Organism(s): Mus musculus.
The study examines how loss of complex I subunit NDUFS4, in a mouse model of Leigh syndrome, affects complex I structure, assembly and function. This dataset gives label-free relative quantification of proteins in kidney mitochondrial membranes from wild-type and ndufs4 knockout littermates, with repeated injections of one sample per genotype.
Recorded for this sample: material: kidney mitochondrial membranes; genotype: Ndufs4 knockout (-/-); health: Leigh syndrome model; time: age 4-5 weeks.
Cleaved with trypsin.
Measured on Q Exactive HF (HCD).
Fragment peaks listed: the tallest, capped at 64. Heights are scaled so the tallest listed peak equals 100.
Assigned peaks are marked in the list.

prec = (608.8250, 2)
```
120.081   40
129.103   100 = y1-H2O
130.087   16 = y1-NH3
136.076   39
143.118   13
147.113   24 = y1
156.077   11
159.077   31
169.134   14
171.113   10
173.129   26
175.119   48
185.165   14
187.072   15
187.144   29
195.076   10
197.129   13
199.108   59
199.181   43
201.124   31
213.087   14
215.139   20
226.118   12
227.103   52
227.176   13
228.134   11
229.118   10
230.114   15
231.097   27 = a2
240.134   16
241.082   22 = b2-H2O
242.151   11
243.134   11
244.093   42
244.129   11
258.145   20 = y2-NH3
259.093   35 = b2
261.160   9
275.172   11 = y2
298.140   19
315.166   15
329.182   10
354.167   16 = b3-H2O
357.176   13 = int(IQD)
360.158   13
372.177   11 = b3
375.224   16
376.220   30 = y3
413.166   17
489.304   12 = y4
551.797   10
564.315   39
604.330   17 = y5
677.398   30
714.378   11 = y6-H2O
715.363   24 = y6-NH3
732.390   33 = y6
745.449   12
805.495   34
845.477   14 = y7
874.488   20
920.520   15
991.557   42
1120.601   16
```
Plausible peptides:
* EELIQDITQK - near certain
PTMs: none
Elemental formula: C52H89N13O20
Precursor mass error: +0.6 ppm
Backbone bonds with an ion: 8 of 9
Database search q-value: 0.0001
Taxon: Mus musculus
Precursor neutral mass: 1215.635 Da
Residues the ladder does not order: none